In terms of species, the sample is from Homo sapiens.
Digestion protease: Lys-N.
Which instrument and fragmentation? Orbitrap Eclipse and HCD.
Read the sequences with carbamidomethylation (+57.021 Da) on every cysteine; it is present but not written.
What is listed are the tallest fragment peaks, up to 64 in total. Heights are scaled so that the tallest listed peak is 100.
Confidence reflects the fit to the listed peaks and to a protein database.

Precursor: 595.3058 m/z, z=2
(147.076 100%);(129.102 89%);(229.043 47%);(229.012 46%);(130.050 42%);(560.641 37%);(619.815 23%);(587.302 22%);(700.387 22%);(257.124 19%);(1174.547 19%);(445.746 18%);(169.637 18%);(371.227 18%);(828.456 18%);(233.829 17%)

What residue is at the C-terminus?
It is glutamine (Q).

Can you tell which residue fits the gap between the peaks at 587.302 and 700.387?
Observed difference: 113.085. Matching residue: leucine or isoleucine (L/I). Residue mass: 113.084.

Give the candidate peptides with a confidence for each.
KEISELQSQQ, near certain

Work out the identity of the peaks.
y1-NH3 (130.05), y1 (147.08), y2-H2O (257.12), b3 (371.23), b5 (587.30), b6 (700.39), b7 (828.46)

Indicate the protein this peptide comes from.
Serine/threonine-protein kinase WNK2 (WNK2, Q9Y3S1), residues 1943 to 1952.